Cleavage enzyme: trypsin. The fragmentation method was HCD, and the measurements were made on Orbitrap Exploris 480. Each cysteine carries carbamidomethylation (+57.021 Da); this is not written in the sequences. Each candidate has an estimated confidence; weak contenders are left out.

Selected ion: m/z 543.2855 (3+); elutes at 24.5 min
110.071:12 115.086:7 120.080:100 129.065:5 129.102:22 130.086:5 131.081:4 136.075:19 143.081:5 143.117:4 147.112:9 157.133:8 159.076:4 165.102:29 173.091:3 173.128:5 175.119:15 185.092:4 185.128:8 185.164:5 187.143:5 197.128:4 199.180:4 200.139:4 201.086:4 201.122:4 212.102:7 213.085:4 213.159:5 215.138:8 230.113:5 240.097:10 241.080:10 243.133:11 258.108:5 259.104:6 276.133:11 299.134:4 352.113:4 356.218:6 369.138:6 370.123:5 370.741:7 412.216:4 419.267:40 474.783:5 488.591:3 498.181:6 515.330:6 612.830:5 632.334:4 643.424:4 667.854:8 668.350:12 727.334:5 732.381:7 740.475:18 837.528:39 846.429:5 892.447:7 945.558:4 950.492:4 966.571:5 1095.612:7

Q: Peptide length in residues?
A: Its length is 13 residues.

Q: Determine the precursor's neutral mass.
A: The neutral mass is 1626.835 Da, from (m/z − 1.00728) × 3.

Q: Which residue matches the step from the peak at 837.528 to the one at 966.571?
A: A gap of 129.043 fits glutamate (E), residue mass 129.043.

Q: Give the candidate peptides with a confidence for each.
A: FQQEEEPPKNLLR
Match probability: 99%

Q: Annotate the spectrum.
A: 120.080 -> imm F | 419.267 -> y7(2+) | 837.528 -> y7 | 740.475 -> y6 | 175.119 -> y1 | 668.350 -> y11-NH3(2+) | 276.133 -> b2 | 240.097 -> internal-QE-H2O | 667.854 -> y11-H2O(2+) | 370.741 -> y6(2+) | 1095.612 -> y9 | 732.381 -> y12-NH3(2+) | 515.330 -> y4 | 259.104 -> b2-NH3 | 966.571 -> y8 | 474.783 -> y8-H2O(2+) | 258.108 -> internal-QE | 230.113 -> internal-QE-CO | 612.830 -> y10(2+) | 643.424 -> y5